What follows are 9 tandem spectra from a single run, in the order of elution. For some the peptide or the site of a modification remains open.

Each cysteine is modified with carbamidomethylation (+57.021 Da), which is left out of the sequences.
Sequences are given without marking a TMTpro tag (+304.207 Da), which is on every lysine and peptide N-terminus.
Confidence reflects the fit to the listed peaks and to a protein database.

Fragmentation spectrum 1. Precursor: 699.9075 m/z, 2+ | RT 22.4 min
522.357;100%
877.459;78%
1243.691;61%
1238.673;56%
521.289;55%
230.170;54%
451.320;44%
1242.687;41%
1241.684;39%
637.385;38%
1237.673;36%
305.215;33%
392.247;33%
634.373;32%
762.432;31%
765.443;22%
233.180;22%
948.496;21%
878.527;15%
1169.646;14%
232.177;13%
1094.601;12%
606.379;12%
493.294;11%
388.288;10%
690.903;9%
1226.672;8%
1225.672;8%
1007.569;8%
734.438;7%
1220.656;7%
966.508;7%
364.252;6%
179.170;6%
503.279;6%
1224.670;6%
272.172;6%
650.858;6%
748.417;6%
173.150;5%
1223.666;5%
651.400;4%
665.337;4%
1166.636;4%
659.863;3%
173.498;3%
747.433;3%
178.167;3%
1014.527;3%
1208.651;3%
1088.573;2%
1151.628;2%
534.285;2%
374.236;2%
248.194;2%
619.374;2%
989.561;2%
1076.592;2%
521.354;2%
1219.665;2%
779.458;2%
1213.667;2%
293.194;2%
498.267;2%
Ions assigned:
- 451.320: y1 +K
- 522.357: y2 +A
- 637.385: y3 +D
- 765.443: y4 +Q
- 878.527: y5 +L
- 1007.569: y6 +E
- 392.247: b1 +S
- 521.289: b2 +E
- 634.373: b3 +L
- 762.432: b4 +Q
- 877.459: b5 +D
- 948.496: b6 +A
- 619.374: y3-H2O
- 747.433: y4-H2O
- 748.417: y4-NH3
- 989.561: y6-H2O
- 503.279: b2-H2O
- 364.252: a1
- 493.294: a2
- 606.379: a3
- 734.438: a4
- 690.903: parent-H2O^2+
- 305.215: tag ion
Possible sequences:
1) SELQDAK 0.95
Modified residues: only the fixed ones
Measured neutral mass: 1397.800 Da

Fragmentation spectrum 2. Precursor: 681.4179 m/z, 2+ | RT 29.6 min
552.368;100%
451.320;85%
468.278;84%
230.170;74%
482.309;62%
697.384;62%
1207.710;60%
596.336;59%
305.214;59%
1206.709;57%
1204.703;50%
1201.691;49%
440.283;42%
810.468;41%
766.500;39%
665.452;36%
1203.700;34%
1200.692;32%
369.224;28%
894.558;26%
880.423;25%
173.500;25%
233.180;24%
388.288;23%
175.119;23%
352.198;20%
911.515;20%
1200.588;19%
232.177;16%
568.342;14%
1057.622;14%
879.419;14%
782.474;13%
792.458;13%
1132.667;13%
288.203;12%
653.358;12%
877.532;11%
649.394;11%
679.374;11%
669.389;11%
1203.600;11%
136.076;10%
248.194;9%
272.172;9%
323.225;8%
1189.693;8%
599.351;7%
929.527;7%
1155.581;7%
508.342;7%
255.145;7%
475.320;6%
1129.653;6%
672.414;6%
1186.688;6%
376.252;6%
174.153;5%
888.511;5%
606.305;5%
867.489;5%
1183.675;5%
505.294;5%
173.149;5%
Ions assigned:
- 451.320: y1 +K
- 552.368: y2 +T
- 665.452: y3 +I
- 766.500: y4 +T
- 596.336: b3 +SGF
- 697.384: b4 +T
- 810.468: b5 +I
- 911.515: b6 +T
- 679.374: b4-H2O
- 792.458: b5-H2O
- 568.342: a3
- 669.389: a4
- 782.474: a5
- 672.414: parent-H2O^2+
- 305.214: tag ion
Possible sequences:
1) SGFTITK 0.30
Measured neutral mass: 1360.821 Da

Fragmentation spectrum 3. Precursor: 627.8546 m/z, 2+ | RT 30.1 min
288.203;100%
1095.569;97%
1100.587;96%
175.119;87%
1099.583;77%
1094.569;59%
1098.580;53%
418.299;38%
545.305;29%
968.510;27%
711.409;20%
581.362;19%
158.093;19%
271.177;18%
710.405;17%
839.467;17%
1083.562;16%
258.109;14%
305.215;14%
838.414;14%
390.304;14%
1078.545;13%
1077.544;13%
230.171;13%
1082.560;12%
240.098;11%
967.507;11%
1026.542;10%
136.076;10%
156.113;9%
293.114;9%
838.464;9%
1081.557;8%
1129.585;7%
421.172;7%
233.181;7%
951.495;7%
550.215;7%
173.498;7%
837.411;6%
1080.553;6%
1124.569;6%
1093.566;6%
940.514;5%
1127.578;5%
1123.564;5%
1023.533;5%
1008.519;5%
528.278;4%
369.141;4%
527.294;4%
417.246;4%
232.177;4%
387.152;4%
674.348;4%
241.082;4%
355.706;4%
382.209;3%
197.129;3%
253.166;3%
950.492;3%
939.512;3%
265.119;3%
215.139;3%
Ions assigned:
- 175.119: y1 +R
- 288.203: y2 +I
- 417.246: y3 +E
- 545.305: y4 +Q
- 674.348: y5 +E
- 837.411: y6 +Y
- 418.299: b1 +L
- 581.362: b2 +Y
- 710.405: b3 +E
- 838.464: b4 +Q
- 967.507: b5 +E
- 158.093: y1-NH3
- 271.177: y2-NH3
- 527.294: y4-H2O
- 528.278: y4-NH3
- 390.304: a1
- 939.512: a5
- 369.141: internal-EQE-H2O
- 387.152: internal-EQE
- 421.172: internal-YEQ
- 550.215: internal-YEQE
- 136.076: Y immonium
- 305.215: tag ion
Possible sequences:
1) LYEQEIR 0.55
Measured neutral mass: 1253.695 Da

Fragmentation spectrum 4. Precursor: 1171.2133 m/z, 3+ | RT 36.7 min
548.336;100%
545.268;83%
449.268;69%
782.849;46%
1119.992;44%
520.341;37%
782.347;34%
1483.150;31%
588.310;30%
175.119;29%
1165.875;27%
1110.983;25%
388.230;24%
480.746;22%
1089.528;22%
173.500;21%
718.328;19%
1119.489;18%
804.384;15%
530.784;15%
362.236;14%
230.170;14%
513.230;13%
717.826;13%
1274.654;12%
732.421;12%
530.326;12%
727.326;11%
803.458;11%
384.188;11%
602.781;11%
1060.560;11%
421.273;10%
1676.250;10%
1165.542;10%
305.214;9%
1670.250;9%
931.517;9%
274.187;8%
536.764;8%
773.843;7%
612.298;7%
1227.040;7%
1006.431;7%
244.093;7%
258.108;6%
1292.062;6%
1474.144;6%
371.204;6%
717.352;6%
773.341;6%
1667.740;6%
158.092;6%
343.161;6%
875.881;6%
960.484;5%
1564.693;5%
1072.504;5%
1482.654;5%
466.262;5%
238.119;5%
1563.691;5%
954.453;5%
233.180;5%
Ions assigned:
- 175.119: y1 +R
- 274.187: y2 +V
- 388.230: y3 +N
- 588.310: y5 +AE
- 717.352: y6 +E
- 804.384: y7 +S
- 960.484: y8 +R
- 480.746: y8^2+
- 1089.528: y9 +E
- 545.268: y9^2+
- 602.781: y10^2+ +D
- 717.826: y12^2+ +TE
- 1563.691: y13 +E
- 782.347: y13^2+
- 1119.489: y20^2+
- 1482.654: y27^2+
- 362.236: b1 +G
- 449.268: b2 +S
- 548.336: b3 +V
- 732.421: b5 +PS
- 803.458: b6 +A
- 931.517: b7 +Q
- 1060.560: b8 +E
- 1274.654: b10 +VD
- 158.092: y1-NH3
- 371.204: y3-NH3
- 1072.504: y9-NH3
- 773.341: y13-H2O^2+
- 1110.983: y20-NH3^2+
- 1474.144: y27-NH3^2+
- 530.326: b3-H2O
- 421.273: a2
- 520.341: a3
- 1165.542: parent-NH3^3+
- 244.093: internal-DQ
- 258.108: internal-QE
- 343.161: internal-VDQ
- 384.188: internal-PSAQ
- 513.230: internal-PSAQE
- 612.298: internal-PSAQEV
- 305.214: tag ion
- 718.328: y12^2+ M+1
- 773.843: y13-H2O^2+ M+1
- 782.849: y13^2+ M+1
- 1119.992: y20^2+ M+1
- 1165.875: parent-NH3^3+ M+1
- 1564.693: y13 M+1
Possible sequences:
1) GSVPSAQEVDQVSSSADETEDERSEAENVR 0.99
Modified residues: only the fixed ones
Measured neutral mass: 3510.618 Da

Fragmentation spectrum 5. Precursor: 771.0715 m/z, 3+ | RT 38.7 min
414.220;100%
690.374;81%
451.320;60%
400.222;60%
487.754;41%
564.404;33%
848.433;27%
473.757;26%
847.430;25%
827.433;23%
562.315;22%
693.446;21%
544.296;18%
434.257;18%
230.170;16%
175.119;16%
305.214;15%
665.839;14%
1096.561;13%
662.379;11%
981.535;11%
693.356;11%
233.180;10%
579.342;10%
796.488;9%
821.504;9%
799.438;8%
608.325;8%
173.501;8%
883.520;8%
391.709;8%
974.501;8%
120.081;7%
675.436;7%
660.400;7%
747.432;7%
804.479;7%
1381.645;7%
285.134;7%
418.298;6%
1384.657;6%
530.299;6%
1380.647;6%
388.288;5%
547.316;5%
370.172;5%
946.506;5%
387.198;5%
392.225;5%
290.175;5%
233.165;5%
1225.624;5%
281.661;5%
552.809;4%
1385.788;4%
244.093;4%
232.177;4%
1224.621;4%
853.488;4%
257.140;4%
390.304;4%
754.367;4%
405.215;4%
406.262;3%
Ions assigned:
- 451.320: y1 +K
- 564.404: y2 +L
- 693.446: y3 +E
- 821.504: y4 +Q
- 981.535: y5 +C
- 1096.561: y6 +D
- 1224.621: y7 +Q
- 434.257: b1 +E
- 562.315: b2 +Q
- 690.374: b3 +Q
- 827.433: b4 +H
- 414.220: b4^2+
- 974.501: b5 +F
- 487.754: b5^2+
- 544.296: b6^2+ +L
- 608.325: b7^2+ +Q
- 665.839: b8^2+ +D
- 675.436: y3-H2O
- 804.479: y4-NH3
- 405.215: b4-H2O^2+
- 406.262: a1
- 662.379: a3
- 799.438: a4
- 946.506: a5
- 244.093: internal-QD
- 257.140: internal-HF-CO
- 285.134: internal-HF
- 120.081: F immonium
- 305.214: tag ion
- 1225.624: y7 M+1
Possible sequences:
1) EQQHFLQDCQELK 0.99
Modified residues: only the fixed ones
Measured neutral mass: 2310.193 Da

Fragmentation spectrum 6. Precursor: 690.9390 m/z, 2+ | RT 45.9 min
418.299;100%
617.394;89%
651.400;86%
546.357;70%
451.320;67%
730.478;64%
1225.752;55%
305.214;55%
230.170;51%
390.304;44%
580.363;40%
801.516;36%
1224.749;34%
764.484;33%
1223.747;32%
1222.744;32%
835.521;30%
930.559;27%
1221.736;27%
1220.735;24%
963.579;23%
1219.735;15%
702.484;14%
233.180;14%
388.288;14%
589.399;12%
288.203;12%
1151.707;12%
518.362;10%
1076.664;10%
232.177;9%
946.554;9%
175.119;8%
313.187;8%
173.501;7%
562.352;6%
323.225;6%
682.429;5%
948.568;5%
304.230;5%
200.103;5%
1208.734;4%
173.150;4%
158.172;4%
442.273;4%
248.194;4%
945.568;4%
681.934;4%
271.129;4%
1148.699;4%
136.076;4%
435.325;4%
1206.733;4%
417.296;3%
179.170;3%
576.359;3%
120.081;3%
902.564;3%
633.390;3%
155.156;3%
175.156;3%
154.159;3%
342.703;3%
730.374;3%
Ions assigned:
- 451.320: y1 +K
- 580.363: y2 +E
- 651.400: y3 +A
- 764.484: y4 +I
- 835.521: y5 +A
- 963.579: y6 +Q
- 418.299: b1 +L
- 546.357: b2 +Q
- 617.394: b3 +A
- 730.478: b4 +I
- 801.516: b5 +A
- 930.559: b6 +E
- 562.352: y2-H2O
- 633.390: y3-H2O
- 945.568: y6-H2O
- 946.554: y6-NH3
- 390.304: a1
- 518.362: a2
- 589.399: a3
- 702.484: a4
- 902.564: a6
- 681.934: parent-H2O^2+
- 682.429: parent-NH3^2+
- 200.103: internal-QA
- 313.187: internal-QAI
- 305.214: tag ion
Possible sequences:
1) LQAIAEK 0.90
Modified residues: only the fixed ones
Measured neutral mass: 1379.863 Da

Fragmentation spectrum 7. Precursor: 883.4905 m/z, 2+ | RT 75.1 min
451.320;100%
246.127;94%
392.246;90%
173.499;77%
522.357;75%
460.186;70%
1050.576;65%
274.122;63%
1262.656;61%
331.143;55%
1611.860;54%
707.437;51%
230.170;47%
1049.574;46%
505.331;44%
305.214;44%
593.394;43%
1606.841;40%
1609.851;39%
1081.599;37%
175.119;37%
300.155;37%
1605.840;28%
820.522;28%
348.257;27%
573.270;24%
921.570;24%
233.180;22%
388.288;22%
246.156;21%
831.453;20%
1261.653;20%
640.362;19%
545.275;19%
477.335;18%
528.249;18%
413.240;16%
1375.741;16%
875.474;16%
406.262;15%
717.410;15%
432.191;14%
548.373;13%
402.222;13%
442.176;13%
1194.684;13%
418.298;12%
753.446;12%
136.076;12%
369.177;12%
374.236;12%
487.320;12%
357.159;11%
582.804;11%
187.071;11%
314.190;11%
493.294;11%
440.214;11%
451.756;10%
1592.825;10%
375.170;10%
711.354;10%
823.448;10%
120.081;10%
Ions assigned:
- 175.119: y1 +R
- 1049.574: y10
- 582.804: y11^2+ +D
- 1261.653: y12 +P
- 392.246: b1 +S
- 505.331: b2 +L
- 717.410: b4 +PD
- 831.453: b5 +N
- 487.320: b2-H2O
- 477.335: a2
- 120.081: F immonium
- 305.214: tag ion
Possible sequences:
1) SLPDNIFGGTALTR 0.90
Modified residues: only the fixed ones
Measured neutral mass: 1764.966 Da

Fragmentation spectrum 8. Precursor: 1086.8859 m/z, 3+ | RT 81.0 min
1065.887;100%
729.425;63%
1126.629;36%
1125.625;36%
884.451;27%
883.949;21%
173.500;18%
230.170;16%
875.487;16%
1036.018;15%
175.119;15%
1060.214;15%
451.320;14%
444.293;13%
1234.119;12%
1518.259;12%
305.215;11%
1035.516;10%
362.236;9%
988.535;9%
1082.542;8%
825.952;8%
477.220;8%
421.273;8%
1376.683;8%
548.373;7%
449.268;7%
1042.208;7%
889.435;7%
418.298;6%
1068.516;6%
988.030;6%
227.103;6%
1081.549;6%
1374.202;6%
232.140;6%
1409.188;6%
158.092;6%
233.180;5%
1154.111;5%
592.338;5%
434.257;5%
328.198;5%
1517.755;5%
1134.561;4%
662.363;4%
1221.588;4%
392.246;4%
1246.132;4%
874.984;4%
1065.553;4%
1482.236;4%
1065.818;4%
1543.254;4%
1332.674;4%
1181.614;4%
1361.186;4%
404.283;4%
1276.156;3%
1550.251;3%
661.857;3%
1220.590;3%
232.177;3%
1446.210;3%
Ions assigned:
- 175.119: y1 +R
- 232.140: y2 +G
- 444.293: y4 +VL
- 729.425: y7 +GVE
- 1125.625: y11
- 874.984: y17^2+
- 988.030: y19^2+ +PE
- 362.236: b1 +G
- 449.268: b2 +S
- 158.092: y1-NH3
- 328.198: y3-NH3
- 889.435: b6-CH4SO
- 1220.590: b9-CH4SO
- 421.273: a2
- 1065.553: parent-CH4SO^3+
- 305.215: tag ion
- 988.535: y19^2+ M+1
- 1126.629: y11 M+1
- 1221.588: b9-CH4SO M+1
Possible sequences:
1) GSM[Oxidation]NNEMLSPEVGPVRDPLADGVEVLGR 0.65
2) GSMNNEM[Oxidation]LSPEVGPVRDPLADGVEVLGR 0.25
Positional isomers that this scan does not fully resolve.
Measured neutral mass: 3257.636 Da

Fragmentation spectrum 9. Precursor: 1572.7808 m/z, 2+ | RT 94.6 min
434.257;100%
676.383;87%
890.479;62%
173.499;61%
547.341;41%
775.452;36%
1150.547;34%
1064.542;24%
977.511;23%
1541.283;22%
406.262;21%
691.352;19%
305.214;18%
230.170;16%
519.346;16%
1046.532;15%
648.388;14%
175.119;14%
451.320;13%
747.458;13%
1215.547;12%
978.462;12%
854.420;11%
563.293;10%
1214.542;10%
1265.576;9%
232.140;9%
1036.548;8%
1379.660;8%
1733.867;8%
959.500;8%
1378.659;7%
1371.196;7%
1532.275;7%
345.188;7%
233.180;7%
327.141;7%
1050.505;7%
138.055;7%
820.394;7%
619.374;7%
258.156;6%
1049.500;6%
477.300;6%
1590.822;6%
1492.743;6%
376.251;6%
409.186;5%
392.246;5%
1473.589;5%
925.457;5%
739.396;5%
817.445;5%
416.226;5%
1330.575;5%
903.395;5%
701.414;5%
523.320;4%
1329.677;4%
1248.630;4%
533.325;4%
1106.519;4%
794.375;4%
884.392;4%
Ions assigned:
- 175.119: y1 +R
- 409.186: y3 +SM[Oxidation]
- 884.392: y7
- 1214.542: y11
- 434.257: b1 +E
- 547.341: b2 +I
- 676.383: b3 +E
- 775.452: b4 +V
- 890.479: b5 +D
- 977.511: b6 +S
- 1064.542: b7 +S
- 1248.630: b9 +PS
- 258.156: y2-CH4SO
- 345.188: y3-CH4SO
- 416.226: y4-CH4SO
- 563.293: y5-CH4SO
- 691.352: y6-CH4SO
- 820.394: y7-CH4SO
- 978.462: y9-CH4SO
- 1049.500: y10-CH4SO
- 1150.547: y11-CH4SO
- 1265.576: y12-CH4SO
- 1378.659: y13-CH4SO
- 1733.867: y16-CH4SO
- 959.500: b6-H2O
- 1046.532: b7-H2O
- 1329.677: b10-H2O
- 406.262: a1
- 519.346: a2
- 648.388: a3
- 747.458: a4
- 1036.548: a7
- 305.214: tag ion
- 1050.505: y10-CH4SO M+1
- 1215.547: y11 M+1
- 1379.660: y13-CH4SO M+1
Possible sequences:
1) EIEVDSSPSVLEILDTAGTEQFASM[Oxidation]R 0.90
Modified residues: oxidation on M25
Measured neutral mass: 3143.547 Da

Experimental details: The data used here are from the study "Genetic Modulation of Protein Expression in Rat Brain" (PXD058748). The sample was obtained from Rattus norvegicus. Recorded for this sample: material: whole brain. Digestion of the proteins employed trypsin. MS instrument: Orbitrap Fusion | fragmentation: HCD.